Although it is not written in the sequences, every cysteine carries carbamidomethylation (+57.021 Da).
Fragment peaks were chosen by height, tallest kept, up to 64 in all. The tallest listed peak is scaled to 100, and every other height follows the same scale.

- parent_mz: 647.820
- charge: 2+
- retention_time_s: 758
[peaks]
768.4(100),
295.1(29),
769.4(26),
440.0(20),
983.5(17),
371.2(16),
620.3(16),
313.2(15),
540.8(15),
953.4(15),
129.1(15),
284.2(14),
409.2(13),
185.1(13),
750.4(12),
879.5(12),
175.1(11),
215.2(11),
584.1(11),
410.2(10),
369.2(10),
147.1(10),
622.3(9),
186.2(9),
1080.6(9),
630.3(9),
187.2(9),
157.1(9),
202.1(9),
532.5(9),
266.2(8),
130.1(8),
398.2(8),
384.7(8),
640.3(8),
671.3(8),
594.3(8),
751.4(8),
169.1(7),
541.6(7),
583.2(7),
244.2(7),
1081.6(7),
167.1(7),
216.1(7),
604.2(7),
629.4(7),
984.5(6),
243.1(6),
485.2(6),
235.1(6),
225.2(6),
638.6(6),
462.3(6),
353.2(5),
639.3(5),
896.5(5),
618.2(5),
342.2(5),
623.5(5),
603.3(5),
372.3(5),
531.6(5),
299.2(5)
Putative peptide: VDPSQPSNVSHK (confidence 99%)
Chemical formula: C54H87N17O20; Theoretical neutral mass: 1293.6313 Da; Share of listed intensity explained: 47%; Bond coverage: 5 of 11; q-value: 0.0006; Species: Homo sapiens
Assignments:
y1-H2O	129.1
y1	147.1
b2	215.2
y2-H2O	266.2
y2 or a3	284.2
b3-NH3	295.1
y3-H2O	353.2
y3 or a4	371.2
y7^2	384.7
y10^2	540.8
y6	671.3
y7-H2O	750.4
y7	768.4
y7 isotope	769.4
y8-NH3	879.5
y9	983.5
y9 isotope	984.5
y10	1080.6
y10 isotope	1081.6

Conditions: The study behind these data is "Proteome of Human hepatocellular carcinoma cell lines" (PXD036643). The sample was sourced from Homo sapiens. Sample conditions: run type: fraction series; strain: HCCLM3; material: cultured cells; health: hepatocellular carcinoma; medium: DMEM with 10% fetal bovine serum; extract: whole-cell lysate tryptic peptides, high-pH reversed-phase fractionated; fraction: 1. Protein digestion was performed with trypsin. Recorded with HCD fragmentation (instrument: Q Exactive HF). Fragment m/z values are accurate only to about 0.5.